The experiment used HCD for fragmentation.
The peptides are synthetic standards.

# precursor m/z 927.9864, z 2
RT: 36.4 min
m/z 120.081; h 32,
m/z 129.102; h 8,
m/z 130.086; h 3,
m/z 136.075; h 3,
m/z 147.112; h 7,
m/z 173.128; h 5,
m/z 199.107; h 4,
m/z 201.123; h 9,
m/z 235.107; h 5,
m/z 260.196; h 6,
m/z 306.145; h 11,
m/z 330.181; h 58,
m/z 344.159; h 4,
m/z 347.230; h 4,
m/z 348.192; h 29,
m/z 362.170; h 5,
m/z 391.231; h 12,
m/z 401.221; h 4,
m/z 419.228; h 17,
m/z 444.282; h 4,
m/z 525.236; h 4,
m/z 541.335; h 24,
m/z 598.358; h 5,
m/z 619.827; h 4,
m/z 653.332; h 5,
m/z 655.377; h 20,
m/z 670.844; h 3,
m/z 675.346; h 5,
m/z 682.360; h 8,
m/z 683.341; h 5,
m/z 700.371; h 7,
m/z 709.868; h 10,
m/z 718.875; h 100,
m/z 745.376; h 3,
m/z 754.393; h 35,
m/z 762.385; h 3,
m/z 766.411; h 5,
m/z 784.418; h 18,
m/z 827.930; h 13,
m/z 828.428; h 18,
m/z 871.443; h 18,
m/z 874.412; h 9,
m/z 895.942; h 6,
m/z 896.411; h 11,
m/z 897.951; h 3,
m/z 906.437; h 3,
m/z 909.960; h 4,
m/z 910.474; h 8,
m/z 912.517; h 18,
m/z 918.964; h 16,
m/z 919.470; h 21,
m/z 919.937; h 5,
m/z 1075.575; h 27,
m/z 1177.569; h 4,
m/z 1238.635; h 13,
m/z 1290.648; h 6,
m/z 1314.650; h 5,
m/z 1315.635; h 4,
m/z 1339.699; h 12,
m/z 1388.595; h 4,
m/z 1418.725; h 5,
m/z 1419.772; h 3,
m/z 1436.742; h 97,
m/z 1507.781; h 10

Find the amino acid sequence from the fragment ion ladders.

The uncharged mass of the precursor at m/z 927.9864 (2+) is 1853.958 Da.

y series read C-terminus first; origin at water plus a proton (19.018):
y1 147.112: +128.094 = K
y2 260.196: +113.084 = L/I
y3 347.230: +87.034 = S
y4 444.282: +97.052 = P
y5 541.335: +97.053 = P
y6 598.358: +57.023 = G
y7 655.377: +57.019 = G
y8 784.418: +129.041 = E
y9 912.517: +128.099 = K
y10 1075.575: +163.058 = Y
y11 1238.635: +163.060 = Y
y12 1339.699: +101.064 = T
y13 1436.742: +97.043 = P
y14 1507.781: +71.039 = A
Subtracting the last y ion from MH+: 347.18 = an unread stretch

b series, read from the N-terminus, starting from a proton (1.007):
b2 201.123: +200.116 = a gap that may be L/I + S, or T + V (this step gives no order)
b3 348.192: +147.069 = F
b4 419.228: +71.036 = A
b 1314.650: +895.422 = an unread stretch

These steps get as far as (200.116 Da)FAPTYYKEGGPPSLK, leaving the gaps open. Leu and Ile weigh the same, so both are written L.

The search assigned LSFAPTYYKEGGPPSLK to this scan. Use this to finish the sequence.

LS weighs 200.116, for the gap of 200.116.
The whole peptide comes to 1853.956 Da, against 1853.958 measured.

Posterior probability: 0.99
Interpreted peaks: immonium F 120.081; y1-H2O 129.102; y1-NH3 130.086; immonium Y 136.075; y1 147.112; a2 173.128; internal-PT 199.107; b2 201.123; internal-SF 235.107; y2 260.196; internal-SFA 306.145; b3-H2O 330.181; internal-PTY-H2O 344.159; y3 347.230; b3 348.192; internal-PTY 362.170; a4 391.231; b4-H2O 401.221; b4 419.228; y4 444.282; internal-PTYY 525.236; y5 541.335; y6 598.358; y11++ 619.827; internal-PTYYK 653.332; y7 655.377; y13-H2O++ 709.868; y13++ 718.875; y14++ 754.393; b7-H2O 762.385; y8-H2O 766.411; y8 784.418; y15++ 827.930; y15++ isotope 828.428; y16++ 871.443; y9 912.517; prec-NH3++ 919.470; y10 1075.575; y11 1238.635; b12 1314.650; y12 1339.699; y13-H2O 1418.725; y13 1436.742; y14 1507.781